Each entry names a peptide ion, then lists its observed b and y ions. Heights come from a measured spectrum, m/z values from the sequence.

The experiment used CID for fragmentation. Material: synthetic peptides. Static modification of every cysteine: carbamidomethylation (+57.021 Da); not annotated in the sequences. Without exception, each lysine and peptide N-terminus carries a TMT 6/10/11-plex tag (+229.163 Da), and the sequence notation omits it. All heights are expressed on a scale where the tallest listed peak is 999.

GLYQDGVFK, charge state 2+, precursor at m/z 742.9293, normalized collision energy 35
287.192	60	b1
376.276	180	y1
400.276	140	b2
461.763	50	y6^2
523.344	200	y2
563.339	120	b3
622.413	50	y3
679.434	999	y4
691.398	130	b4
794.461	140	y5
806.425	949	b5
863.446	70	b6
922.520	80	y6
962.514	150	b7
1085.583	160	y7
1109.583	110	b8
1198.667	30	y8

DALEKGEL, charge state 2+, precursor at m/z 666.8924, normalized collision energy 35
345.197	250	b1
416.234	110	b2
494.797	50	y7^2
508.313	270	b5^2
529.318	140	b3
536.824	200	b6^2
601.345	999	b7^2
675.424	200	y4
804.466	130	y5
917.551	110	y6
988.588	240	y7

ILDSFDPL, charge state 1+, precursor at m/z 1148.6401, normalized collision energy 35
343.254	30	b1
344.182	10	y3
456.338	70	b2
571.365	290	b3
658.397	60	b4
805.466	70	b5
806.393	170	y7
920.493	999	b6

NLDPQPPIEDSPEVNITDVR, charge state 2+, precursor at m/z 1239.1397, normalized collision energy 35
457.297	50	b2
572.324	999	b3
669.377	20	b4
717.389	20	y6
797.435	240	b5
816.457	50	y7
840.926	50	y15^2
894.488	10	b6
945.500	10	y8
1042.553	60	y9
1104.625	50	b8
1129.585	480	y10
1244.612	10	y11
1348.695	280	b10
1373.654	40	y12
1435.727	40	b11
1583.791	40	y14
1661.822	20	b13
1680.844	290	y15
1760.890	10	b14
1905.955	699	y17
1988.017	10	b16

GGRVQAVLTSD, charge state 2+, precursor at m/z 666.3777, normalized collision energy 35
221.077	28	y2
322.124	28	y3
364.224	83	b5^2
399.743	125	b6^2
435.209	250	y4
449.277	416	b7^2
494.775	28	y9^2
500.314	125	b3
505.819	624	b8^2
523.285	28	y10^2
534.277	291	y5
556.343	958	b9^2
599.859	999	b10^2
605.314	42	y6
727.441	69	b5
733.373	14	y7
798.478	83	b6
897.547	236	b7
988.542	28	y9
1010.631	194	b8
1045.564	14	y10
1111.678	42	b9

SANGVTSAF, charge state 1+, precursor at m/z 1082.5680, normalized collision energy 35
317.202	20	b1
388.239	90	b2
502.282	200	b3
559.304	340	b4
658.372	709	b5
759.420	460	b6
766.373	10	y8
846.452	579	b7
917.489	999	b8

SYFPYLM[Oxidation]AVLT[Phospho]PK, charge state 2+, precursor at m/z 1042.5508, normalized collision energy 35
317.202	20	b1
376.276	110	y1
473.328	999	y2
480.266	80	b2
599.329	50	y8^2
627.334	220	b3
654.343	30	y3
680.861	30	y9^2
724.387	10	b4
729.387	10	y10^2
767.427	50	y4
802.922	10	y11^2
866.495	30	y5
884.453	20	y12^2
887.450	80	b5
937.532	40	y6
1000.534	140	b6
1084.568	30	y7
1147.570	50	b7
1197.652	20	y8
1218.607	50	b8
1317.675	150	b9
1360.715	60	y9
1430.759	100	b10
1457.768	70	y10
1708.826	10	b12

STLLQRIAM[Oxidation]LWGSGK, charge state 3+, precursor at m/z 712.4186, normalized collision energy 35
433.297	250	y2
577.351	999	y4
763.430	500	y5
779.952	250	b11^2

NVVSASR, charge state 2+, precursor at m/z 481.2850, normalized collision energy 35
175.119	739	y1
210.614	40	y4^2
260.148	120	y5^2
262.151	80	y2
309.682	70	y6^2
333.188	120	y3
344.213	739	b1
420.220	320	y4
443.282	889	b2
519.289	599	y5
542.350	999	b3
618.357	579	y6
629.382	699	b4
700.419	849	b5
787.451	969	b6

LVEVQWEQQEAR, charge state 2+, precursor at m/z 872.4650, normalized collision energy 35
246.156	30	y2
343.254	589	b1
375.199	20	y3
442.323	430	b2
473.723	20	y7^2
503.257	60	y4
571.365	999	b3
631.316	480	y5
670.434	490	b4
701.341	30	y11^2
760.358	240	y6
798.492	809	b5
946.438	549	y7
984.572	320	b6
1074.496	549	y8
1113.614	539	b7
1173.565	729	y9
1241.673	190	b8
1302.607	689	y10
1369.731	100	b9
1401.676	689	y11
1498.774	260	b10
1569.811	130	b11

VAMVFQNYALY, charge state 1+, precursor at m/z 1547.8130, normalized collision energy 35
531.316	160	b3
630.385	260	b4
777.453	210	b5
905.512	270	b6
1019.555	390	b7
1182.618	649	b8
1253.655	999	b9
1366.739	869	b10

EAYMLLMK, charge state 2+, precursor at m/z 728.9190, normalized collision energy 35
359.213	500	b1
376.276	569	y1
430.250	490	b2
507.316	879	y2
593.313	999	b3
620.400	739	y3
724.354	90	b4
733.484	190	y4
837.438	759	b5
864.525	559	y5
950.522	739	b6
1027.588	470	y6
1081.562	250	b7
1098.625	569	y7

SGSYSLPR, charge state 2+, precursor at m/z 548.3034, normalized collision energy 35
175.119	120	y1
272.172	170	y2
317.202	120	b1
374.224	50	b2
385.256	60	y3
390.206	20	y7^2
461.256	90	b3
472.288	80	y4
624.319	120	b4
635.351	80	y5
711.351	519	b5
722.383	60	y6
779.405	240	y7
824.435	999	b6
921.488	140	b7

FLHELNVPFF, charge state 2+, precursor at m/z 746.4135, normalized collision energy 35
313.155	40	y2
410.207	350	y3
435.258	20	b5^2
490.323	10	b2
492.279	180	b6^2
509.276	30	y4
541.813	260	b7^2
590.340	70	b8^2
627.382	30	b3
663.874	140	b9^2
736.403	10	y6
756.424	30	b4
869.508	60	b5
983.551	100	b6
1082.620	999	b7